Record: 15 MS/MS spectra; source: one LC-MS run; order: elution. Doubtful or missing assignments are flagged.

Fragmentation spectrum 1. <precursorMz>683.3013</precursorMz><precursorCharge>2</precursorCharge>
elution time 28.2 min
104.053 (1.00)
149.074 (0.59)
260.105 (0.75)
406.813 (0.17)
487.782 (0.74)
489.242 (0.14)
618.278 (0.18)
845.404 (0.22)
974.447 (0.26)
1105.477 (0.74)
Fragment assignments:
| m/z | ion |
|---|---|
| 489.242 | y4 |
| 618.278 | y5 +E |
| 845.404 | y7 +NI |
| 974.447 | y8 +E |
| 1105.477 | y9 +M |
| 260.105 | b2 +MQ |
| 104.053 | immonium M |
Candidates: {"MQMENIENEAR selected as M+1": "secure, 99%"}
Chemical formula: C53H89N17O21S2
Matched intensity: 69%
From protein: Protein BNI1 (BNI1, P41832)
Organism: Saccharomyces cerevisiae

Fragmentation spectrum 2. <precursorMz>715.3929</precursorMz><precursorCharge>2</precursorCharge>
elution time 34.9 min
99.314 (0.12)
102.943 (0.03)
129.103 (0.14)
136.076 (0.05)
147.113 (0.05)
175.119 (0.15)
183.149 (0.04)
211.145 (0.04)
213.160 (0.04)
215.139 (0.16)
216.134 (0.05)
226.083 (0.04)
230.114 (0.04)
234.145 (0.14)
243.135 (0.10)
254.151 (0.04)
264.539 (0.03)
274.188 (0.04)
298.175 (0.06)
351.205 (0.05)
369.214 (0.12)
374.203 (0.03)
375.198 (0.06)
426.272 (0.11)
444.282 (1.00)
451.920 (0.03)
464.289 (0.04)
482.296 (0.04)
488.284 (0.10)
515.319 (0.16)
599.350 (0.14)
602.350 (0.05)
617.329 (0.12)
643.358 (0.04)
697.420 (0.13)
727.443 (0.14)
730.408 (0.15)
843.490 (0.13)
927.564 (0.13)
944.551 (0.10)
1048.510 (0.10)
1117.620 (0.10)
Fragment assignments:
| m/z | ion |
|---|---|
| 147.113 | y1 +K |
| 375.198 | y3 +NN |
| 488.284 | y4 +I |
| 617.329 | y5 +E |
| 730.408 | y6 +I |
| 843.490 | y7 +L |
| 944.551 | y8 +T |
| 243.135 | b2 +IE |
| 129.103 | y1-H2O |
| 215.139 | a2 |
Candidates: {"IENQTLIEINNK selected as M+1": "secure, 99%"}
Chemical formula: C61H105N17O22
Matched intensity: 25%
From protein: Uncharacterized protein YKL023W (YKL023W, P36103)
Organism: Saccharomyces cerevisiae

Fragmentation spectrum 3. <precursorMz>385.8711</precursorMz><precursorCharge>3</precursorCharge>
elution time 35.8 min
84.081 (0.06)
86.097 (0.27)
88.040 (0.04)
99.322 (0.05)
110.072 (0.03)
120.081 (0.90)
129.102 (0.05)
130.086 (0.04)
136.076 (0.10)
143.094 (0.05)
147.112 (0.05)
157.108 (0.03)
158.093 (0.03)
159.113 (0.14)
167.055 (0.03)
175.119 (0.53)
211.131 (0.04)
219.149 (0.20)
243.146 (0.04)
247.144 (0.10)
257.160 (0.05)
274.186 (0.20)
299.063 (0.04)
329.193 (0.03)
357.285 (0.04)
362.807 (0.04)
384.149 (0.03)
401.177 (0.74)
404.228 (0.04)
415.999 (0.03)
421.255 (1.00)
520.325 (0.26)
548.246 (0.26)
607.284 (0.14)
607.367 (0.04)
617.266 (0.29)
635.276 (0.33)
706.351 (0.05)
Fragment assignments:
| m/z | ion |
|---|---|
| 175.119 | y1 +R |
| 274.186 | y2 +V |
| 421.255 | y3 +F |
| 211.131 | y3(2+) |
| 520.325 | y4 +V |
| 401.177 | b3 +RED |
| 548.246 | b4 +F |
| 635.276 | b5 +S |
| 157.108 | y1-H2O |
| 158.093 | y1-NH3 |
| 257.160 | y2-NH3 |
| 404.228 | y3-NH3 |
| 384.149 | b3-NH3 |
| 617.266 | b5-H2O |
| 607.284 | a5 |
| 219.149 | int(VF-CO) |
| 247.144 | int(VF) |
| 88.040 | immonium D |
| 120.081 | immonium F |
Candidates: {"REDFSVFVR selected as M+1": "secure, 99%"}
Chemical formula: C52H79N15O15
Matched intensity: 81%
From protein: Nucleolar protein 4 (NOP4, P37838)
Organism: Saccharomyces cerevisiae

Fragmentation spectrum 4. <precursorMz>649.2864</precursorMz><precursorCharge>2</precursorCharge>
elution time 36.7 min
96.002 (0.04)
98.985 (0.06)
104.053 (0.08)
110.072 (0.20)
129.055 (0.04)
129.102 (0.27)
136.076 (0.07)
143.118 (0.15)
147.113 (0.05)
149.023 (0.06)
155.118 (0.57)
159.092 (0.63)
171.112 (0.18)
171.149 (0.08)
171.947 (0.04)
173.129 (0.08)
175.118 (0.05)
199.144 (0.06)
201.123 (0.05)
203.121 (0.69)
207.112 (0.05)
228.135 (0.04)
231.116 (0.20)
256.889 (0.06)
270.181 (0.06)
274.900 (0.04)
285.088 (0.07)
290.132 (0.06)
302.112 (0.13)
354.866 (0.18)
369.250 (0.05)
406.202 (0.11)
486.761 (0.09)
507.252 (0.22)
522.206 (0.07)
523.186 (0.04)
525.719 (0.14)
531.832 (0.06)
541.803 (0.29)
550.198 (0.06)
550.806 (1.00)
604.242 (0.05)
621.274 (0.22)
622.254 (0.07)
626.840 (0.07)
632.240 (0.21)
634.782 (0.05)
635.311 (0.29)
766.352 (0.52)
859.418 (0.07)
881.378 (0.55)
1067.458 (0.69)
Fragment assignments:
| m/z | ion |
|---|---|
| 175.118 | y1 +R |
| 406.202 | y4 +GSS |
| 507.252 | y5 +T |
| 635.311 | y6 +Q |
| 766.352 | y7 +M |
| 881.378 | y8 +D |
| 1067.458 | y9 +W |
| 231.116 | b2 +VM |
| 525.719 | y9-NH3(2+) |
| 203.121 | a2 |
| 302.112 | int(WD) |
| 104.053 | immonium M |
| 159.092 | immonium W |
Candidates: {"VMWDMQTGSSR": "secure, 99%"}
Chemical formula: C53H84N16O18S2
Precursor error: -0.7 ppm
Matched intensity: 46%
From protein: Nuclear and cytoplasmic polyadenylated RNA-binding protein PUB1 (PUB1, P32588)
Organism: Saccharomyces cerevisiae

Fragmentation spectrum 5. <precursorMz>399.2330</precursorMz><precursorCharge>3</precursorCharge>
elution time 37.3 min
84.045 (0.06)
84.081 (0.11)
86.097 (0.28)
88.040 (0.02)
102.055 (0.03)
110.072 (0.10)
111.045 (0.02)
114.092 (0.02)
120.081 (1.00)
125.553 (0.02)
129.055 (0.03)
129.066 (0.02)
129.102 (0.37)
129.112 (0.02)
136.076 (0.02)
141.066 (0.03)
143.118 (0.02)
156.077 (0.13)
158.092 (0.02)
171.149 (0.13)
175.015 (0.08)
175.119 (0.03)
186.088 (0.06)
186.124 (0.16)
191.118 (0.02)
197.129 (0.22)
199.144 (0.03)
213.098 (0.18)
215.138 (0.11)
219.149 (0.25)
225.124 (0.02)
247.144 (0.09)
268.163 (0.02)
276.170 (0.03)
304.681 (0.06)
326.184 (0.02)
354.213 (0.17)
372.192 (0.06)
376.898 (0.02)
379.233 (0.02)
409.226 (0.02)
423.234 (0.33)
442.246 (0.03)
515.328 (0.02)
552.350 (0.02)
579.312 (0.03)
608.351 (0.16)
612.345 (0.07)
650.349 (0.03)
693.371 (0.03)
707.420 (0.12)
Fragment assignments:
| m/z | ion |
|---|---|
| 156.077 | y1 +H |
| 213.098 | y2 +G |
| 326.184 | y3 +I |
| 423.234 | y4 +P |
| 276.170 | y5(2+) +K |
| 608.351 | y6 +G |
| 304.681 | y6(2+) |
| 707.420 | y7 +V |
| 354.213 | y7(2+) |
| 225.124 | b2-H2O |
| 372.192 | b3-H2O |
| 102.055 | a1 |
| 215.138 | a2 |
| 171.149 | int(VV-CO) |
| 186.124 | int(GK) |
| 199.144 | int(VV) |
| 219.149 | int(FV-CO) |
| 247.144 | int(FV) |
| 268.163 | int(PIG) |
| 84.045 | immonium E-H2O |
| 84.081 | immonium K-NH3 |
| 86.097 | immonium L/I |
| 110.072 | immonium H |
| 120.081 | immonium F |
Candidates: {"ELFVVGKPIGH": "secure, 99%"}
Chemical formula: C57H90N14O14
Precursor error: +0.9 ppm
Matched intensity: 74%
From protein: Pentafunctional AROM polypeptide (ARO1, P08566)
Organism: Saccharomyces cerevisiae

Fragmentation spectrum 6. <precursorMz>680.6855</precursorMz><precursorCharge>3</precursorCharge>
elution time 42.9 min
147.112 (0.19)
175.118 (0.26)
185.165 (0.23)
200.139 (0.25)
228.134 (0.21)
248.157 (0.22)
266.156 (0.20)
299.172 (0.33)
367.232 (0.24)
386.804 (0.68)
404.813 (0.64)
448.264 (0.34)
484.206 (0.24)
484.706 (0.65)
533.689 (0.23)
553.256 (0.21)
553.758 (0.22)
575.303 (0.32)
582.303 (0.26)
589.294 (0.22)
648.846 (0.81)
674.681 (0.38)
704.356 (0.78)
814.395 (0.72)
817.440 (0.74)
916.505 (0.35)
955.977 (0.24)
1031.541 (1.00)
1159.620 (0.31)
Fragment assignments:
| m/z | ion |
|---|---|
| 175.118 | y1 +R |
| 704.356 | y6 |
| 817.440 | y7 +I |
| 916.505 | y8 +V |
| 1031.541 | y9 +D |
| 1159.620 | y10 +K |
| 648.846 | y11(2+) +H |
| 814.395 | y14(2+) +SED |
| 299.172 | b3 +QGL |
| 553.758 | b10-NH3(2+) |
| 674.681 | parent-NH3(3+) |
Candidates: {"QGLISEDHKDVIEEALSR selected as M+1": "secure, 99%"}
Chemical formula: C86H143N25O32
Matched intensity: 51%
From protein: U3 small nucleolar RNA-associated protein 7 (UTP7, P40055)
Organism: Saccharomyces cerevisiae

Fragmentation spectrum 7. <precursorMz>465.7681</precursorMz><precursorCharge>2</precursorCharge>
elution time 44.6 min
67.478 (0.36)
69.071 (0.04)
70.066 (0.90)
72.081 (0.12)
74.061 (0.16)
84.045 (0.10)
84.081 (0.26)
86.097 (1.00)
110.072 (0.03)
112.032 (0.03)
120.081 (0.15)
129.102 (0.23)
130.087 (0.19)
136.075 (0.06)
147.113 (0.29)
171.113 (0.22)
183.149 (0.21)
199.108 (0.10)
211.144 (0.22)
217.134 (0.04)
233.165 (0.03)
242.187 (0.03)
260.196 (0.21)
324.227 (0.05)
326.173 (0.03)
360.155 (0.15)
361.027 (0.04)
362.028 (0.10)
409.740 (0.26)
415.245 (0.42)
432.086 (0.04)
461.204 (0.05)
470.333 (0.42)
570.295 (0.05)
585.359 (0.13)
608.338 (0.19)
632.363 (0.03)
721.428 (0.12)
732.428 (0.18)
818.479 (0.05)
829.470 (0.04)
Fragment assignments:
| m/z | ion |
|---|---|
| 147.113 | y1 +K |
| 260.196 | y2 +L |
| 470.333 | y4 +PI |
| 585.359 | y5 +D |
| 732.428 | y6 +F |
| 415.245 | y7(2+) +P |
| 199.108 | b2 +TP |
| 461.204 | b4 +FD |
| 129.102 | y1-H2O |
| 130.087 | y1-NH3 |
| 242.187 | y2-H2O |
| 74.061 | a1 |
| 171.113 | a2 |
| 183.149 | int(PI-CO) |
| 211.144 | int(PI) |
| 324.227 | int(PIL) |
| 326.173 | int(DPI) |
| 360.155 | int(PFD) |
| 570.295 | int(PFDPI) |
| 70.066 | immonium P |
| 84.081 | immonium K-NH3 |
| 86.097 | immonium L/I |
| 120.081 | immonium F |
Candidates: {"TPFDPILK": "secure, 99%"}
Chemical formula: C45H71N9O12
Precursor error: -0.6 ppm
Matched intensity: 77%
From protein: N-terminal acetyltransferase A complex subunit NAT1 (NAT1, P12945)
Organism: Saccharomyces cerevisiae

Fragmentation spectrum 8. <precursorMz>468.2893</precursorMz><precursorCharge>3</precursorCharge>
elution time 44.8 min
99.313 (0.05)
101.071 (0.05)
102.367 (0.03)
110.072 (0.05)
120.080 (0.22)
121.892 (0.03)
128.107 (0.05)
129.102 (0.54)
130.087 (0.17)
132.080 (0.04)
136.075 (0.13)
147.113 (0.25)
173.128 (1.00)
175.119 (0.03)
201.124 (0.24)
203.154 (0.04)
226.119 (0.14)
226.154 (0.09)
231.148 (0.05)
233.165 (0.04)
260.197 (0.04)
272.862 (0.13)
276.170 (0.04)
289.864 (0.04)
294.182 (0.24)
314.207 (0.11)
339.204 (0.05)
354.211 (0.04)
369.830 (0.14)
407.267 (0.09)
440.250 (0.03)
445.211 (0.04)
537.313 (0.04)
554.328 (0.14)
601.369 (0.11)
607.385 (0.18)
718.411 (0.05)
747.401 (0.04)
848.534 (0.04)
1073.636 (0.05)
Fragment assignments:
| m/z | ion |
|---|---|
| 147.113 | y1 +K |
| 294.182 | y2 +F |
| 407.267 | y3 +L |
| 607.385 | y5 +SL |
| 848.534 | y7 +LQ |
| 1073.636 | y9 +PQ |
| 537.313 | y9(2+) |
| 601.369 | y10(2+) +K |
| 201.124 | b2 +SI |
| 554.328 | b5 +KPQ |
| 129.102 | y1-H2O |
| 130.087 | y1-NH3 |
| 276.170 | y2-H2O |
| 718.411 | y6-NH3 |
| 173.128 | a2 |
| 226.119 | int(PQ) |
| 226.154 | int(KP) |
| 314.207 | int(SLL) |
| 339.204 | int(PQL) |
| 354.211 | int(KPQ) |
| 101.071 | immonium Q |
| 120.080 | immonium F |
Candidates: {"SIKPQLQSLLFK selected as M+1": "secure, 99%"}
Chemical formula: C66H112N16O17
Matched intensity: 79%
From protein: ATP-dependent RNA helicase HCA4 (HCA4, P20448)
Organism: Saccharomyces cerevisiae

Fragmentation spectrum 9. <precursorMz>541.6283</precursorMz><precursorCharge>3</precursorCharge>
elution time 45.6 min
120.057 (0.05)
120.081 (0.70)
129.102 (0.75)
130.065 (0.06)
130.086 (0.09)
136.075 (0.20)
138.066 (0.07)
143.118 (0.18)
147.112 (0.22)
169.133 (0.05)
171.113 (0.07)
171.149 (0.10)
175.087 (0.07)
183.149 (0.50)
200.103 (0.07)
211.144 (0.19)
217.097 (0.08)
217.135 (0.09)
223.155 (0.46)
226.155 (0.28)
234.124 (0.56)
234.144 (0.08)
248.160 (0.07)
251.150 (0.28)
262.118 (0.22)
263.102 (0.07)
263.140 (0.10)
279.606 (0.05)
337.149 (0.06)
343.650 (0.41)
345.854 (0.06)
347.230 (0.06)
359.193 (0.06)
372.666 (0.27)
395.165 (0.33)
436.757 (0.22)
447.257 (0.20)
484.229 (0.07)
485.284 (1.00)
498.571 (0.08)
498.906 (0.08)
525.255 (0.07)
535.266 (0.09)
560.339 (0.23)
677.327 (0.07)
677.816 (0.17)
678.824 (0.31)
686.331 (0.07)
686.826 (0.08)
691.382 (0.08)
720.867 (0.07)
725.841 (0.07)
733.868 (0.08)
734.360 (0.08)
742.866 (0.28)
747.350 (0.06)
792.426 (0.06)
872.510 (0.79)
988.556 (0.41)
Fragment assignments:
| m/z | ion |
|---|---|
| 147.112 | y1 +K |
| 248.160 | y2 +T |
| 447.257 | y4 +AQ |
| 560.339 | y5 +L |
| 691.382 | y6 +M |
| 792.426 | y7 +T |
| 988.556 | y9 +PV |
| 262.118 | b2 +NF |
| 129.102 | y1-H2O |
| 130.086 | y1-NH3 |
| 359.193 | y3-NH3 |
| 234.124 | a2 |
| 120.081 | immonium F |
Candidates: {"NFFPKPVTMLAQTK selected as M+1": "favoured, 75%", "N[+0.9840]FFPKPVTMLAQTK": "outside chance, 15%"}
The extra dalton could be deamidation or an isotope peak.
From protein: Tryptophan--tRNA ligase, mitochondrial (MSW1, P04803)
Organism: Saccharomyces cerevisiae

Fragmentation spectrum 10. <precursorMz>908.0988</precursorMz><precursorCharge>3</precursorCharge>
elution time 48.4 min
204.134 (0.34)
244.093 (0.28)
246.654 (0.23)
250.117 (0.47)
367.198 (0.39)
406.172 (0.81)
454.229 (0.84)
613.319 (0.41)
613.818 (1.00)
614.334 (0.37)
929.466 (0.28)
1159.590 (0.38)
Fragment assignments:
| m/z | ion |
|---|---|
| 204.134 | y2 +GK |
| 367.198 | y3 +Y |
| 454.229 | y4 +S |
| 929.466 | y8 |
| 406.172 | b3 +NYQ |
| 250.117 | a2 |
| 244.093 | int(NE) |
Candidates: {"NYQLSSSAQNEIQNQSFNTISYGK selected as M+1": "uncertain, 60%", "other": "uncertain, 40%"}

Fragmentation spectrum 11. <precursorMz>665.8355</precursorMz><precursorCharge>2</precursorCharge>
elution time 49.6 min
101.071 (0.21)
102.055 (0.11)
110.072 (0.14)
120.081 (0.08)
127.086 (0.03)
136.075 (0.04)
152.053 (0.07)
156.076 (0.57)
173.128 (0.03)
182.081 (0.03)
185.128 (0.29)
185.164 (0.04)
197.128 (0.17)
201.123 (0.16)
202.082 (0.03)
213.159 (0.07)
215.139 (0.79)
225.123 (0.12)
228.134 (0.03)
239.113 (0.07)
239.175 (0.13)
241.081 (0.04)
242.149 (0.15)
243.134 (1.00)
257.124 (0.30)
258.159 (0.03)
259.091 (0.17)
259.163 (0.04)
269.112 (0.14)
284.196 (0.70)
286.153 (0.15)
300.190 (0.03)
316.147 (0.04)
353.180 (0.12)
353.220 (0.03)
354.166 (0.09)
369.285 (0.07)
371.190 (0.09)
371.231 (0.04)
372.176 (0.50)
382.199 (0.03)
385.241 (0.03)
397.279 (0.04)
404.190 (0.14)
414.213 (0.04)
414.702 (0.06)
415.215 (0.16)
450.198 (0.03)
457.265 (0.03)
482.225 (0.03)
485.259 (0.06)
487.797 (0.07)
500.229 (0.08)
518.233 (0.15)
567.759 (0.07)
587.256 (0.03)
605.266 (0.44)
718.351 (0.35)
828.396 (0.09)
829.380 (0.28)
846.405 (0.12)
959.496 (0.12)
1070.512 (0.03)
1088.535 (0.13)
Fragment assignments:
| m/z | ion |
|---|---|
| 156.076 | y1 +H |
| 257.124 | y2 +T |
| 404.190 | y3 +F |
| 518.233 | y4 +N |
| 605.266 | y5 +S |
| 718.351 | y6 +I |
| 846.405 | y7 +Q |
| 959.496 | y8 +L |
| 1088.535 | y9 +E |
| 243.134 | b2 +LE |
| 372.176 | b3 +E |
| 485.259 | b4 +L |
| 239.113 | y2-H2O |
| 500.229 | y4-H2O |
| 587.256 | y5-H2O |
| 828.396 | y7-H2O |
| 829.380 | y7-NH3 |
| 414.702 | y7-H2O(2+) |
| 225.123 | b2-H2O |
| 354.166 | b3-H2O |
| 215.139 | a2 |
| 457.265 | a4 |
| 173.128 | int(IS-CO) |
| 201.123 | int(IS) |
| 202.082 | int(SN) |
| 241.081 | int(EE-H2O) |
| 242.149 | int(LQ) |
| 259.091 | int(EE) |
| 353.180 | int(ELQ-H2O) |
| 371.190 | int(ELQ) |
| 450.198 | int(SNFT) |
| 101.071 | immonium Q |
| 102.055 | immonium E |
| 110.072 | immonium H |
| 120.081 | immonium F |
Candidates: {"LEELQISNFTH": "secure, 99%"}
Chemical formula: C59H91N15O20
Precursor error: -0.0 ppm
Matched intensity: 72%
From protein: N-terminal acetyltransferase A complex catalytic subunit ARD1 (ARD1, P07347)
Organism: Saccharomyces cerevisiae

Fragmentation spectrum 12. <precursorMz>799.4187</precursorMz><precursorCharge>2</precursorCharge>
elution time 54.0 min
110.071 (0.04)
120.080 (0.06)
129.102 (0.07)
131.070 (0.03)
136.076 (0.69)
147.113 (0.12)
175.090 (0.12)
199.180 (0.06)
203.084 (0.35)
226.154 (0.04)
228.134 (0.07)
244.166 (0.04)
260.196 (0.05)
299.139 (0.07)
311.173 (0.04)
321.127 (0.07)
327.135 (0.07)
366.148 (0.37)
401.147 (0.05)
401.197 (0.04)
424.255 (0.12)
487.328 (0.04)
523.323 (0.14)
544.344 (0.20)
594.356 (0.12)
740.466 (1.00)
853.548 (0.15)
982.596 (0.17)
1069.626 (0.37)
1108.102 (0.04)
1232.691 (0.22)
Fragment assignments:
| m/z | ion |
|---|---|
| 147.113 | y1 +K |
| 487.328 | y5 |
| 544.344 | y6 +G |
| 740.466 | y8 +PV |
| 853.548 | y9 +I |
| 982.596 | y10 +E |
| 1069.626 | y11 +S |
| 1232.691 | y12 +Y |
| 203.084 | b2 +MA |
| 366.148 | b3 +Y |
| 129.102 | y1-H2O |
| 175.090 | a2 |
| 228.134 | int(GGL) |
| 299.139 | int(YY-CO) |
| 311.173 | int(PVGG) |
| 327.135 | int(YY) |
| 424.255 | int(PVGGL) |
| 523.323 | int(PVGGLV) |
| 136.076 | immonium Y |
Candidates: {"MAYYSEIPVGGLVAK": "secure, 99%"}
Chemical formula: C74H116N16O21S
Precursor error: +0.4 ppm
Matched intensity: 87%
From protein: N-alpha-acetyltransferase NAT5 (NAT5, Q08689)
Organism: Saccharomyces cerevisiae

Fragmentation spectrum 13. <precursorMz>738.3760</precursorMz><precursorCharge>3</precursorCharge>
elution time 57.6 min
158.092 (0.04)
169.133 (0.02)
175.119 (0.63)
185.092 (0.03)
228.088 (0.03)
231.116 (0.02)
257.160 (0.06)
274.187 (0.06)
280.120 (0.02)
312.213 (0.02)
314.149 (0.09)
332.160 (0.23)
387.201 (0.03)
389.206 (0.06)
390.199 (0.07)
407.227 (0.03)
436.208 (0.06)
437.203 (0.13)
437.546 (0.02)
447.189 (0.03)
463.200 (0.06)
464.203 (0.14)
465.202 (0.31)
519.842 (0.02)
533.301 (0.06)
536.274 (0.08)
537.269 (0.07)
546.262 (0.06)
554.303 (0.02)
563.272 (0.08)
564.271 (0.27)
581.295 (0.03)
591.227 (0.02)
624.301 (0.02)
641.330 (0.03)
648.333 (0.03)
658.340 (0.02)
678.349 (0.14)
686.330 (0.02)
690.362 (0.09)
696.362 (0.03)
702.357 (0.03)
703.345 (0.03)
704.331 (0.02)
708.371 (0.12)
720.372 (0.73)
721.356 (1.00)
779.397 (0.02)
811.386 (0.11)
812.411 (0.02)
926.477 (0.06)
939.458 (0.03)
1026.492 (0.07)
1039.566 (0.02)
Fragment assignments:
| m/z | ion |
|---|---|
| 175.119 | y1 +R |
| 533.301 | y5 |
| 648.333 | y6 +D |
| 811.386 | y7 +Y |
| 939.458 | y8 +Q |
| 1026.492 | y9 +S |
| 779.397 | b7 |
| 390.199 | b7(2+) |
| 926.477 | b8 +F |
| 1039.566 | b9 +L |
| 158.092 | y1-NH3 |
Candidates: {"EIARPPDFLFSQYDTGISR selected as M+1": "secure, 99%"}
Chemical formula: C100H150N26O31
Matched intensity: 21%
From protein: Pre-mRNA-splicing factor PRP21 (PRP21, P32524)
Organism: Saccharomyces cerevisiae

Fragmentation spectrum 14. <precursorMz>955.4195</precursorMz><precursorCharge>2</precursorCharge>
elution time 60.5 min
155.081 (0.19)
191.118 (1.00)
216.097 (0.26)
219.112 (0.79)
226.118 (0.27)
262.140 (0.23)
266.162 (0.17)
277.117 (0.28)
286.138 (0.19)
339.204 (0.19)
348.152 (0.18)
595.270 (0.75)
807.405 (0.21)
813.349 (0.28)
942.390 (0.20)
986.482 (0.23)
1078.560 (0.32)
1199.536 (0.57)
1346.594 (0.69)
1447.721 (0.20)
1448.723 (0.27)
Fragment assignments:
| m/z | ion |
|---|---|
| 262.140 | y2 +DK |
| 595.270 | y5 +GFE |
| 813.349 | y7 +SM |
| 942.390 | y8 +E |
| 1199.536 | y11 +GSL |
| 1346.594 | y12 +F |
| 219.112 | b2 +AF |
| 348.152 | b3 +E |
| 191.118 | a2 |
| 216.097 | int(SQ) |
| 277.117 | int(FE) |
Candidates: {"AFESQFGSLESMGFEDK selected as M+1": "secure, 99%"}
Chemical formula: C84H121N19O30S
Matched intensity: 70%
From protein: Protein FAF1 (FAF1, P40546)
Organism: Saccharomyces cerevisiae

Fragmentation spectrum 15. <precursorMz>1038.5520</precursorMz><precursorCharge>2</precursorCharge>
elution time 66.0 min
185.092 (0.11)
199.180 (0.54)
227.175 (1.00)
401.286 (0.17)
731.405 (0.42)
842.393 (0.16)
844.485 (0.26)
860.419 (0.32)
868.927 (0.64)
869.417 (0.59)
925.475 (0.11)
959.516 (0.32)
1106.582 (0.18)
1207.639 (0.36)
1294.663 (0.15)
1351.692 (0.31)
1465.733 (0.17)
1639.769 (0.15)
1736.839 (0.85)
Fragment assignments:
| m/z | ion |
|---|---|
| 401.286 | y3 +IIR |
| 731.405 | y6 +TND |
| 844.485 | y7 +I |
| 959.516 | y8 +D |
| 1106.582 | y9 +F |
| 1207.639 | y10 +T |
| 1294.663 | y11 +S |
| 1351.692 | y12 +G |
| 1465.733 | y13 +N |
| 1639.769 | y15 +SS |
| 1736.839 | y16 +P |
| 868.927 | y16(2+) |
| 925.475 | y17(2+) +L |
| 227.175 | b2 +IL |
| 860.419 | y16-NH3(2+) |
| 199.180 | a2 |
| 185.092 | int(PS) |
Candidates: {"ILLPSSNGSTFDITNDIIR": "secure, 99%"}
Chemical formula: C91H150N24O31
Precursor error: -0.2 ppm
Matched intensity: 89%
From protein: UBP3-associated protein BRE5 (BRE5, P53741)
Organism: Saccharomyces cerevisiae

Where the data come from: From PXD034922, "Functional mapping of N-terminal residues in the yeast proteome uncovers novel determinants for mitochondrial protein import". This sample is of Saccharomyces cerevisiae origin. The study tests whether N-terminal acetyltransferases NatA, NatB and NatC bind translating ribosomes that make specific sets of proteins, especially mitochondrial precursors for NatC. Protein A-tagged catalytic subunits (Ard1p, Nat3p, Mak3p) were immunoprecipitated by selective translating ribosome affinity purification, with an untagged strain as control. Co-purified proteins were identified by label-free LC-MS/MS in two independent experiments. Sample conditions: strain: BY4741; material: cells; genotype: ARD1-protein A tagged; treatment: bait Ard1p (NatA); extract: IgG affinity purification of translating ribosomes (sel-TRAP). The proteins were cleaved with trypsin. For these measurements the instrument was Q Exactive and fragmentation was done by HCD.